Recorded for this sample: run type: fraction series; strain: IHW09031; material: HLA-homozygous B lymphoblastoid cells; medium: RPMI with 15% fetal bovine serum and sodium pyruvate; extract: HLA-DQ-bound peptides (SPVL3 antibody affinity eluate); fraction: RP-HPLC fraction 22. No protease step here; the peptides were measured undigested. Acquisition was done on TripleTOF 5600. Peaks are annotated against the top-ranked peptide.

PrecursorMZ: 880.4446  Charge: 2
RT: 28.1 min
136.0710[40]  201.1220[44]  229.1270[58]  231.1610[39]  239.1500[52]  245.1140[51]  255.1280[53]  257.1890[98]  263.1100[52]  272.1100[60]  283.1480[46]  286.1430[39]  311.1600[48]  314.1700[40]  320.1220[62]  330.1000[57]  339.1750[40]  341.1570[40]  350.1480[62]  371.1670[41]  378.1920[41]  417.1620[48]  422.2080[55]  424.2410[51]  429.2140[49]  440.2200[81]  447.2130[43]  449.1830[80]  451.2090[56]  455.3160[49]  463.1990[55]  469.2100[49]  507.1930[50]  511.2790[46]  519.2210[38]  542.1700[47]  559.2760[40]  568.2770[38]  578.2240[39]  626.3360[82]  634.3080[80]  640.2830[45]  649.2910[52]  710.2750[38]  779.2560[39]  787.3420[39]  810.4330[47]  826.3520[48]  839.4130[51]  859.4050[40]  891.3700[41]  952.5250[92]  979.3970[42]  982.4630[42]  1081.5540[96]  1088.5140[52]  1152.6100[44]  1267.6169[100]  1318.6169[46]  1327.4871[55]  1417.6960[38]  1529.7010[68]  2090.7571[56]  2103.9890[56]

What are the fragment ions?
- 314.1700: b3
- 568.2770: b12-NH3^2
- 634.3080: b13^2
- 810.4330: b8
- 952.5250: b10
- 1081.5540: b11
- 1152.6100: b12
- 1267.6169: b13
- 1318.6169: y13
- 1529.7010: b15

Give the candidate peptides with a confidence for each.
VDVKPSPSAAEADFDIV
Conf.: high
Lower-ranked matches: -

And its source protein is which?
Tax1-binding protein 1 (TAX1BP1, Q86VP1), residues 503 to 519.

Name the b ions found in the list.
b3, b8, b10, b11, b12, b13 and b15.

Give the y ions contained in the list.
y13.